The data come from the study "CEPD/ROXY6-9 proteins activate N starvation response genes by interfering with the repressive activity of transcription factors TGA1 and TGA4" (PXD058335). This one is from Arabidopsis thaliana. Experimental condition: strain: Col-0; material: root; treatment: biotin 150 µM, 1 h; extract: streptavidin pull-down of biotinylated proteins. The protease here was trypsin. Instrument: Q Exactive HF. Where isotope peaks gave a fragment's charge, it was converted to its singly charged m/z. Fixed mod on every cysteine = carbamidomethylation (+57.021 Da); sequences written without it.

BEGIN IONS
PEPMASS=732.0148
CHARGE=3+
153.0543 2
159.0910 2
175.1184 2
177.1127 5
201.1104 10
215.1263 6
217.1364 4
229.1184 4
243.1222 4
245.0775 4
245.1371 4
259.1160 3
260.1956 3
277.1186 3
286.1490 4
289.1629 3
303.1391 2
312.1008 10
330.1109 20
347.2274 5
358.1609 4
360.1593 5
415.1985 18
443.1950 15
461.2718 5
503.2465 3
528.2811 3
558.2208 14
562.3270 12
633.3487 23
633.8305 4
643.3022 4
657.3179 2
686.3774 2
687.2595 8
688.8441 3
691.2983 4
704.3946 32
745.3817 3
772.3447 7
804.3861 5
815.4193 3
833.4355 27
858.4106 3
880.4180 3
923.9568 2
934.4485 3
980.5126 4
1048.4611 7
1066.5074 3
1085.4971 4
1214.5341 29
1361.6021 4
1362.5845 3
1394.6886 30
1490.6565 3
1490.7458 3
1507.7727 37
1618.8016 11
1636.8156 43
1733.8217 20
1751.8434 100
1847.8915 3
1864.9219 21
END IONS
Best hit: [Gln->pyro-Glu]-QSMLDEIEREFEAATNSLK, probability 0.99
Elemental formula: C93H148N24O35S
Calculated mass: 2193.0260 Da
Precursor error: -1.5 ppm
Cleavages seen: 13 of 18
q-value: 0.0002
Precursor neutral mass: 2193.023 Da
Residues whose order the peaks leave open: Q1-M3, E8-R9, A14-T15, L18-K19
Assigned peaks:
* 260.20 = y2+
* 347.23 = y3+
* 461.27 = y4+
* 633.35 = y6+
* 704.39 = y7+
* 833.44 = y8+
* 980.51 = y9+
* 1394.69 = y12+
* 1507.77 = y13+
* 1636.82 = y14+
* 1751.84 = y15+
* 1864.92 = y16+
* 330.11 = b3+
* 443.20 = b4+
* 558.22 = b5+
* 687.26 = b6+
* 1085.50 = b9+
* 1214.53 = b10+
* 1361.60 = b11+
* 1490.66 = b12+
* 686.38 = y7-H2O+
* 815.42 = y8-H2O+
* 688.84 = y12-H2O++
* 1490.75 = y13-NH3+
* 745.38 = y13-H2O++
* 1618.80 = y14-H2O+
* 1733.82 = y15-H2O+
* 1847.89 = y16-NH3+
* 923.96 = y16-H2O++
* 312.10 = b3-H2O+
* 772.34 = b13-H2O++
* 415.20 = a4+
* 229.12 = int LD
* 245.08 = int DE
* 277.12 = int EF
* 286.15 = int ER
* 358.16 = int LDE
* 360.16 = int MLD